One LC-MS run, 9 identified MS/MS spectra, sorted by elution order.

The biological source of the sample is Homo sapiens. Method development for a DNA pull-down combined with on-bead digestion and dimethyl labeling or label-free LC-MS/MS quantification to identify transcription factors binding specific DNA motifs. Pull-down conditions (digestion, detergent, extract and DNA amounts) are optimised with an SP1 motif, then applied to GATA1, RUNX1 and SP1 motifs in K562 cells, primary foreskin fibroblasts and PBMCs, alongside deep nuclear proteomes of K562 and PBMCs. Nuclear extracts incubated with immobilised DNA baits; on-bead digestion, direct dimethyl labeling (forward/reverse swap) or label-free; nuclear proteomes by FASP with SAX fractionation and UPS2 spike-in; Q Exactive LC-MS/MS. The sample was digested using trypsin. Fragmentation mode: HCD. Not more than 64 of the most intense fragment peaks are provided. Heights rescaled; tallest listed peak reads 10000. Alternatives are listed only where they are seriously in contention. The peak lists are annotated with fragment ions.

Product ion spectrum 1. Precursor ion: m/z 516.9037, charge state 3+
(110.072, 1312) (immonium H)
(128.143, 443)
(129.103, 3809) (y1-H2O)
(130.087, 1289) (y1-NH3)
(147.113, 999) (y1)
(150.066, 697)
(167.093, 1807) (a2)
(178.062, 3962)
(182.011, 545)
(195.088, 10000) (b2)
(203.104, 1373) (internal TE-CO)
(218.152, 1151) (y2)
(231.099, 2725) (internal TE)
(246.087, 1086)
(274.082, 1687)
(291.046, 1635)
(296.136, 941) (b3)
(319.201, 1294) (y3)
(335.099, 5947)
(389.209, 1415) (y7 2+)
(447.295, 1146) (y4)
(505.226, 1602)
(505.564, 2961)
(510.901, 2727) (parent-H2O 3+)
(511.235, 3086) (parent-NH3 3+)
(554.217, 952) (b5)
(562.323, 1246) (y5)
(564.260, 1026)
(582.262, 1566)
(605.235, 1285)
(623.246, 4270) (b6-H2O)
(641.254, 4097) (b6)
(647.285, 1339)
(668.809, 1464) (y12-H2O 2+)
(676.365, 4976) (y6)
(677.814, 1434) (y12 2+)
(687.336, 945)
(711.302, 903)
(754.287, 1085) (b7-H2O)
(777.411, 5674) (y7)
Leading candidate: GHTEESMTNDKTAK (high, 99%)
Modified residues: none | Neutral mass: 1547.689 Da

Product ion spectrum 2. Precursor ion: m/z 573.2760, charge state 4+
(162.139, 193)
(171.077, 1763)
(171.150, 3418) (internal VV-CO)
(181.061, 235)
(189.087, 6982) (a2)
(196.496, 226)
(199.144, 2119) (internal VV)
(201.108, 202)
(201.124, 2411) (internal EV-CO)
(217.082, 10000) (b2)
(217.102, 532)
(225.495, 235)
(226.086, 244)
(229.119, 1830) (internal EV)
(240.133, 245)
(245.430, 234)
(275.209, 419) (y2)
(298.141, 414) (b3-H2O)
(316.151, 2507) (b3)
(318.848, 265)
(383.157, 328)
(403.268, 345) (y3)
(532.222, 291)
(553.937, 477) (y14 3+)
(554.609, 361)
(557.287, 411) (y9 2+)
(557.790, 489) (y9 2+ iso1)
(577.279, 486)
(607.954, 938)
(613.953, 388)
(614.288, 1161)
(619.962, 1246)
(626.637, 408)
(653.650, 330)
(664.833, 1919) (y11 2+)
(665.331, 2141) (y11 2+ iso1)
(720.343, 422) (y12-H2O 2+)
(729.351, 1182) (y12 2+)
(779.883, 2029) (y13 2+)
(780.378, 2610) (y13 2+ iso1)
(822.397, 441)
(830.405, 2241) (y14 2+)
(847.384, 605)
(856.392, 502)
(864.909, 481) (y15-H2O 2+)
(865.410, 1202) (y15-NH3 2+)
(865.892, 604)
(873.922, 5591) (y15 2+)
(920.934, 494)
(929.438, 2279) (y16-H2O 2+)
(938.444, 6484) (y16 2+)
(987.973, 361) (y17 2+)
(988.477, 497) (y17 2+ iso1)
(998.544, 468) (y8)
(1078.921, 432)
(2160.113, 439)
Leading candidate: SEVVESTTESQDKENSHQKK (high, 99%)
Modified residues: none | Neutral mass: 2289.075 Da

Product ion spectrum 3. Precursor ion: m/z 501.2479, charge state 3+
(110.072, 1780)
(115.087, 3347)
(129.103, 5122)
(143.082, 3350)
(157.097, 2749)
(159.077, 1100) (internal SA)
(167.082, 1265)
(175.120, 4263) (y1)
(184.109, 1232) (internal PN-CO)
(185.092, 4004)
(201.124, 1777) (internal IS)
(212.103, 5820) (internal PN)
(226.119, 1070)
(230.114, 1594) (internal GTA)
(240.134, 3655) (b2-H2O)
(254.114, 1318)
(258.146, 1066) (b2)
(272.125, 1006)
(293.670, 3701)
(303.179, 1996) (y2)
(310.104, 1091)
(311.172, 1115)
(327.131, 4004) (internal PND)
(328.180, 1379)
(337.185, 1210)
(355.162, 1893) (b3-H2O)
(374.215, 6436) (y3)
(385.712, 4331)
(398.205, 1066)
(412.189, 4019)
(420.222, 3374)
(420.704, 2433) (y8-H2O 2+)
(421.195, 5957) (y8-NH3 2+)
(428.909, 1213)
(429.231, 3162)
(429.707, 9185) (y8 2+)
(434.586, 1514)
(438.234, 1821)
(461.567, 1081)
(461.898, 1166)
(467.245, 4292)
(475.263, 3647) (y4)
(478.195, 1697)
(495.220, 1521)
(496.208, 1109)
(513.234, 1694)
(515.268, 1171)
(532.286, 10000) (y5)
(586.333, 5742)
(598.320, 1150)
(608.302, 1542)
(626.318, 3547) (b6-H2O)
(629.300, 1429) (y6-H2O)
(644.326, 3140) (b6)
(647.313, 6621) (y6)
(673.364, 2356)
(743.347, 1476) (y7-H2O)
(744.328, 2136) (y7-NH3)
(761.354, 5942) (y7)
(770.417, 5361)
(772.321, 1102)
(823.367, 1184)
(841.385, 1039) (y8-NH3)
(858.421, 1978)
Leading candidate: EKDISAPNDGTAQR (high, 99%)
Modified residues: none | Neutral mass: 1500.722 Da

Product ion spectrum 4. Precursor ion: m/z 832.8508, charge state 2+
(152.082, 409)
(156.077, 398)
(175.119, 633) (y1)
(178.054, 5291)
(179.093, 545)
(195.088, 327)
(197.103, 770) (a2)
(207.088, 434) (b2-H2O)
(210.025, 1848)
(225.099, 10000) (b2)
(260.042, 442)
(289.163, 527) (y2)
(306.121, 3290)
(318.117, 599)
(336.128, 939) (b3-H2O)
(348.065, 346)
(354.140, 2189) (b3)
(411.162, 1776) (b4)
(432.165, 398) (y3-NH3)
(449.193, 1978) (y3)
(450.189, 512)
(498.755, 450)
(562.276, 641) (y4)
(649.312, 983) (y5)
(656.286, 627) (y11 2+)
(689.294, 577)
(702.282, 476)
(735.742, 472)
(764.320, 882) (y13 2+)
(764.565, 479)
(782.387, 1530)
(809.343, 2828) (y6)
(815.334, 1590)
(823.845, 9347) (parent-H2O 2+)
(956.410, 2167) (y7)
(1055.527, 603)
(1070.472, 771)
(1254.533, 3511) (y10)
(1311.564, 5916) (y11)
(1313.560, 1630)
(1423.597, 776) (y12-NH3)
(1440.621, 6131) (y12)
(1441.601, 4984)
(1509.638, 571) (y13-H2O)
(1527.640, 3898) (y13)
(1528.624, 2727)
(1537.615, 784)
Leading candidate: HSEGPSNFC(+57.02)SIC(+57.02)NR (high, 99%)
Modified residues: carbamidomethylation on C9 and carbamidomethylation on C12 | Neutral mass: 1663.687 Da

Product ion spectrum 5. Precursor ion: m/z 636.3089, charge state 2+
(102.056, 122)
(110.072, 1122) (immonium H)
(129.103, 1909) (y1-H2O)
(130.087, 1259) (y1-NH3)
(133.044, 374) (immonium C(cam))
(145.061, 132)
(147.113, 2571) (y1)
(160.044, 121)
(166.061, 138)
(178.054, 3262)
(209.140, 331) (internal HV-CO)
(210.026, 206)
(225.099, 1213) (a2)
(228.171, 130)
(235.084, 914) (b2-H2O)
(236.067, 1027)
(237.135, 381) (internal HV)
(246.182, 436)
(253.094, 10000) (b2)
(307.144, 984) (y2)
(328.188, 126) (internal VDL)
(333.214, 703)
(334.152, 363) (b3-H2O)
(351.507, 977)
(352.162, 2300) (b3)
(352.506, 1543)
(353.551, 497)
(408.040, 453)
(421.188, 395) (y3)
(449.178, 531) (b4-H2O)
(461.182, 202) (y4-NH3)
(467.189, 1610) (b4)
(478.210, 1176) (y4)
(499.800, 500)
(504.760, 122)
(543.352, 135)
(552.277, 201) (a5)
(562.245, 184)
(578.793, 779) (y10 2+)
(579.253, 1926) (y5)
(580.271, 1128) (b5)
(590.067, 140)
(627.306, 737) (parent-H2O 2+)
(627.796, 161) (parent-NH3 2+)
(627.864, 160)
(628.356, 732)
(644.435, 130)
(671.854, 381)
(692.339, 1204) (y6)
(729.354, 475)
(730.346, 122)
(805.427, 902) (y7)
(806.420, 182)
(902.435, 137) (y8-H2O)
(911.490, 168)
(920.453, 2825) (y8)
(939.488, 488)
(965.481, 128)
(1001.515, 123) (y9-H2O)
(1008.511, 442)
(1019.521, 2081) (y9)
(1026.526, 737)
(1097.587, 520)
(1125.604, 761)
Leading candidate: DHVDLLTGNC(+57.02)K (high, 99%)
Modified residues: carbamidomethylation on C10 | Neutral mass: 1270.603 Da

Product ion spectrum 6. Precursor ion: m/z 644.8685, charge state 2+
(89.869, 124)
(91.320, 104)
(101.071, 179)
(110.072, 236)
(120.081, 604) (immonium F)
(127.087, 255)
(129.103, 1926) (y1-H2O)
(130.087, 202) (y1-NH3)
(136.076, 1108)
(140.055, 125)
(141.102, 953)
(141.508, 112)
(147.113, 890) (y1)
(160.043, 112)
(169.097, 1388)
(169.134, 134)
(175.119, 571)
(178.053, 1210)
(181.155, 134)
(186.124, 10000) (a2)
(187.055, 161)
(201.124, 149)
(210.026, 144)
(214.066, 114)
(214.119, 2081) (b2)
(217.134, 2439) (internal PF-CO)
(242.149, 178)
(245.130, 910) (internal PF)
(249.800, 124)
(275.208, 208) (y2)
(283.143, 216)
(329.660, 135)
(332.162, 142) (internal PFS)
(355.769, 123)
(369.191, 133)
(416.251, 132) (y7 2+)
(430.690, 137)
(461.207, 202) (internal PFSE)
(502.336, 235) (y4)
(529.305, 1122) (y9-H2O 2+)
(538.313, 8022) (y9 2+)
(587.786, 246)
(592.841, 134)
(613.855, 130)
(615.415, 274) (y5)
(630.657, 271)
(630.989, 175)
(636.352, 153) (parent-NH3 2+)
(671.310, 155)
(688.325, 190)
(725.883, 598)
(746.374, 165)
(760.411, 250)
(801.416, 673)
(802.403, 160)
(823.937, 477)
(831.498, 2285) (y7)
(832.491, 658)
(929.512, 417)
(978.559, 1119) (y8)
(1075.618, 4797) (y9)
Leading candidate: NVPFSELNLKK (high, 99%)
Modified residues: none | Neutral mass: 1287.722 Da

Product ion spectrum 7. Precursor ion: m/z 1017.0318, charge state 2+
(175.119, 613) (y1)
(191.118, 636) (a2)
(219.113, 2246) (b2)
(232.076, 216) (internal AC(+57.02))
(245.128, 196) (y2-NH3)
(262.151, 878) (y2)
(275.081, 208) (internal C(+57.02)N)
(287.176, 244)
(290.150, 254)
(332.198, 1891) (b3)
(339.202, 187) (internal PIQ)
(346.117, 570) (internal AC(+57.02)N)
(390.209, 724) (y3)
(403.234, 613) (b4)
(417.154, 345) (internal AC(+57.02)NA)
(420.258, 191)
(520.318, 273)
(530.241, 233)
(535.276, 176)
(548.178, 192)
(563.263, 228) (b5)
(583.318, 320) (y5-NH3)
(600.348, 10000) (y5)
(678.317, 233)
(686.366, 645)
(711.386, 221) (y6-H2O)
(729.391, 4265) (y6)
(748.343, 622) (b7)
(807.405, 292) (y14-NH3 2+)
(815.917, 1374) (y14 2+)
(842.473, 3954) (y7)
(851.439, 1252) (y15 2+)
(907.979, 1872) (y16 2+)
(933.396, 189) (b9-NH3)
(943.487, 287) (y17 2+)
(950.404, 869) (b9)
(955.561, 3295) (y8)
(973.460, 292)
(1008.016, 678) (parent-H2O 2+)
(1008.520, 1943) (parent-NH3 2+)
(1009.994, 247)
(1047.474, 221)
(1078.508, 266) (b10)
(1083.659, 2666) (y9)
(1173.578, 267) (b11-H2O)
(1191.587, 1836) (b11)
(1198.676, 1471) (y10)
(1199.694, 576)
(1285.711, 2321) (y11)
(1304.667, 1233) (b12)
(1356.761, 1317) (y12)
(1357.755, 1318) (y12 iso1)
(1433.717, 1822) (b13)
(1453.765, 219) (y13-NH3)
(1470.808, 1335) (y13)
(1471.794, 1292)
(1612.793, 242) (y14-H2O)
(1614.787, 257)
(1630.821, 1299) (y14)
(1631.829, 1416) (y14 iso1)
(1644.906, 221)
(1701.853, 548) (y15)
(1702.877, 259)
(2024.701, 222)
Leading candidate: FALAC(+57.02)NASDKIIEPIQSR (high, 99%)
Modified residues: carbamidomethylation on C5 | Neutral mass: 2032.049 Da

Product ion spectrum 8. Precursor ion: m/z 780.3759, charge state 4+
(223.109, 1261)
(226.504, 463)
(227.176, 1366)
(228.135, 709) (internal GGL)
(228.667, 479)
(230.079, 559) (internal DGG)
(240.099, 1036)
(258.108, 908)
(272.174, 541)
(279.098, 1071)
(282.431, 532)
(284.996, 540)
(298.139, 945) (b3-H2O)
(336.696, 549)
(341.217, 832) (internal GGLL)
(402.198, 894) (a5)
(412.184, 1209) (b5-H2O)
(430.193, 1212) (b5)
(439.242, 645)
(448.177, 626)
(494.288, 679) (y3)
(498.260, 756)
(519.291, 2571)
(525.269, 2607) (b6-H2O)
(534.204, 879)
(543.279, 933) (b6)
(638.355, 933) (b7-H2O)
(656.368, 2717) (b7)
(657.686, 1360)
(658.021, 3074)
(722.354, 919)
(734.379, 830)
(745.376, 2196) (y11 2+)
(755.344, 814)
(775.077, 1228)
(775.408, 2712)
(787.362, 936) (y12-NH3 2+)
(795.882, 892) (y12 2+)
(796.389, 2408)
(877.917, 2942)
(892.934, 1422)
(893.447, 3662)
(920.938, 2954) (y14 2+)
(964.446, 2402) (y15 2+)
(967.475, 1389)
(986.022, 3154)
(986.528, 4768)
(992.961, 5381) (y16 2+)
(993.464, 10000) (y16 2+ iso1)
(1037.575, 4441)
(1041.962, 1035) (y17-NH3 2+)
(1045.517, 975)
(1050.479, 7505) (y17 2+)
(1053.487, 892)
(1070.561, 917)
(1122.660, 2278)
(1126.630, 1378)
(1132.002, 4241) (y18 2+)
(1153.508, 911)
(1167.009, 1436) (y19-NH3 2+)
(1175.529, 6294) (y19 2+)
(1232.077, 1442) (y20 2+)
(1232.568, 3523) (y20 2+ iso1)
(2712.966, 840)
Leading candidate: LSDGGLLLSYDGSSYTTYMKEEVDRYR (fairly high, 90%)
Modified residues: none | Neutral mass: 3117.474 Da

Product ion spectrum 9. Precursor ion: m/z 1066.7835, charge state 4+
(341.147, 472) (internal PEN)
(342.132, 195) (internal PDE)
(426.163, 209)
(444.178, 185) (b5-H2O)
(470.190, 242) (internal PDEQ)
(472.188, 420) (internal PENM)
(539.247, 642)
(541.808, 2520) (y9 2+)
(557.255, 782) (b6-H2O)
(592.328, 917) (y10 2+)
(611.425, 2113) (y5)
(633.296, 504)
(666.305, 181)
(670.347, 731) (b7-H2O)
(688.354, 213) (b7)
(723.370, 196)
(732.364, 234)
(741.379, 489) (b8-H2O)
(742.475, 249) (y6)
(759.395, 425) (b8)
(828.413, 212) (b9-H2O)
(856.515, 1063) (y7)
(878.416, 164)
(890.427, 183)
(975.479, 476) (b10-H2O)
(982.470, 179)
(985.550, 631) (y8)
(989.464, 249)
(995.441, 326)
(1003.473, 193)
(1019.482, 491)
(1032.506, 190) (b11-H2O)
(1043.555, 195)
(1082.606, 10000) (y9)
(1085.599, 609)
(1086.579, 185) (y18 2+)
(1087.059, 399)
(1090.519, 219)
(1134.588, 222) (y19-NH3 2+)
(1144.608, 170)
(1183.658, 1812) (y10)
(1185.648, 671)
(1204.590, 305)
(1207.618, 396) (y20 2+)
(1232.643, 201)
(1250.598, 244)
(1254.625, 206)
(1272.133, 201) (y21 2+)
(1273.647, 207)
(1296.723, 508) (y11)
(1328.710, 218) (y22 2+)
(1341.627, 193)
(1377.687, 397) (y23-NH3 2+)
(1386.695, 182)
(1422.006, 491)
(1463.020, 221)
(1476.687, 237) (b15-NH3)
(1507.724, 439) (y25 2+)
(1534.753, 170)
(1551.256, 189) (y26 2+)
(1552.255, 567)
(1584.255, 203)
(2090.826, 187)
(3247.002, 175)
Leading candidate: ESASSILASFGLSNEDLEELSRYPDEQLTPENMPLILR (fairly high, 90%)
Modified residues: none | Neutral mass: 4263.105 Da